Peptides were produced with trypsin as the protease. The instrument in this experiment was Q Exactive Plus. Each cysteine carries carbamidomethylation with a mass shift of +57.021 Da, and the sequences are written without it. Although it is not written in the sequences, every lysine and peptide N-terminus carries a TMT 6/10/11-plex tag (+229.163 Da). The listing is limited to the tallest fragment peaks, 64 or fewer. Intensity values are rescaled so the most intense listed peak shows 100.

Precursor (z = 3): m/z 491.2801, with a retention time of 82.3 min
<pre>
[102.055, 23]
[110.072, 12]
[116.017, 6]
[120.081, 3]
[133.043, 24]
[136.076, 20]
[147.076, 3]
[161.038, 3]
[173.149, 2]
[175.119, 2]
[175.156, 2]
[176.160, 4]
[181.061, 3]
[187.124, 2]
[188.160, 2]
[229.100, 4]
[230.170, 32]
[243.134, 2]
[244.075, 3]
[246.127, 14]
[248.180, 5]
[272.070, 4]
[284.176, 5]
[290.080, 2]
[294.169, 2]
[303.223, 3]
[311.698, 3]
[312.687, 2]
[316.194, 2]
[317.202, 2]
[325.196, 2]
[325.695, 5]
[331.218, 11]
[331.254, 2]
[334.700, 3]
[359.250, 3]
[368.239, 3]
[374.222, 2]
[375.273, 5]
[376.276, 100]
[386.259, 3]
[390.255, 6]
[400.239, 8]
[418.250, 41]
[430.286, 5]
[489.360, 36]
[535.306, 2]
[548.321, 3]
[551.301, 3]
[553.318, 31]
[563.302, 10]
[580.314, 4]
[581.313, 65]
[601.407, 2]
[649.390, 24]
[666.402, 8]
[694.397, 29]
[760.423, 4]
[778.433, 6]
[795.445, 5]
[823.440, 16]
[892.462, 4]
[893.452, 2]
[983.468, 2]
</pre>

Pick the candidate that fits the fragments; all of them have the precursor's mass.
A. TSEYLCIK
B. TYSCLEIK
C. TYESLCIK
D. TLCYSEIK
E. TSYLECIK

E; TSYLECIK. Matched b and y ions by option: 8 for A, 5 for B, 7 for C, 4 for D and 11 for E.

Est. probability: 99%
Peak identities:
376.276 → y1
489.360 → y2
649.390 → y3
325.196 → y3^2
778.433 → y4
331.218 → b1
418.250 → b2
581.313 → b3
694.397 → b4
823.440 → b5
983.468 → b6
359.250 → y1-NH3
760.423 → y4-H2O
400.239 → b2-H2O
563.302 → b3-H2O
303.223 → a1
390.255 → a2
553.318 → a3
666.402 → a4
795.445 → a5
243.134 → internal-LE
272.070 → internal-EC-H2O
290.080 → internal-EC
102.055 → E immonium
133.043 → C(cam) immonium
136.076 → Y immonium
230.170 → cleaved tag